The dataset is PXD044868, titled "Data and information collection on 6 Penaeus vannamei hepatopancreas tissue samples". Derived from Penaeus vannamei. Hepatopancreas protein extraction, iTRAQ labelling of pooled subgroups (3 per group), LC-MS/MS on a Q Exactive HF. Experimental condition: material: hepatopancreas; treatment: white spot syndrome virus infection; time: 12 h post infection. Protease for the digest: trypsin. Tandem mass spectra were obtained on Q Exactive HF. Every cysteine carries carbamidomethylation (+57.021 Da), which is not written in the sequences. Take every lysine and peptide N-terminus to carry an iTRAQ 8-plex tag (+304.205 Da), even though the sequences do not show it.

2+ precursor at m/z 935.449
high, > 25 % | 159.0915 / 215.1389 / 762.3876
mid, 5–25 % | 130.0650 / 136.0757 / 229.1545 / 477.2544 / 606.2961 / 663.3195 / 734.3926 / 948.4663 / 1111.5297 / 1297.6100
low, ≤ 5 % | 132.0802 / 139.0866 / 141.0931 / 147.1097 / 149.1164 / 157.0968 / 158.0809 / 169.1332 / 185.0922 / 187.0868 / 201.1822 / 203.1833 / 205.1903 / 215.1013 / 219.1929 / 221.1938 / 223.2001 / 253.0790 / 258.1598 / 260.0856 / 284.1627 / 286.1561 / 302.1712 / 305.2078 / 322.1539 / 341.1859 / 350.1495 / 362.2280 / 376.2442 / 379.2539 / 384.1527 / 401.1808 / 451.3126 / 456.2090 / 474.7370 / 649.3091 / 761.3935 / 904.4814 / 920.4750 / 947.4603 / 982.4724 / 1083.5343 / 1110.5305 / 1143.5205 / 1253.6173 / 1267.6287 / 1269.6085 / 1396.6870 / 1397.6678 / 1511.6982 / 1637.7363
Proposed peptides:
1. GDEGVWYWVDGSPV (0.99)
Modified residues: only the fixed ones
Chemical formula: C80[13C]7H120N19[15N]O26
Calculated mass: 1868.8888 Da
Matched intensity: 81%
From protein: Lectin B isoform 2 (C7M84_007818, A0A423UBM5)
Position in protein: 95-108
Species: Penaeus vannamei
Annotation: 215.14: y2+ | 302.17: y3+ | 362.23: b1+ | 477.25: b2+ | 606.30: b3+ | 663.32: b4+ | 762.39: b5+ | 948.47: b6+ | 1111.53: b7+ | 1297.61: b8+ | 1396.69: b9+ | 1511.70: b10+ | 284.16: y3-H2O+ | 341.19: y4-H2O+ | 456.21: y5-H2O+ | 1637.74: b12-H2O+ | 734.39: a5+ | 920.48: a6+ | 1083.53: a7+ | 1269.61: a8+ | 157.10: int. GV | 185.09: int. SP | 215.10: int. VD | 260.09: int. DGS | 322.15: int. WY-CO | 350.15: int. WY | 401.18: int. WVD | 136.08: immonium Y | 159.09: immonium W | 305.21: whole tag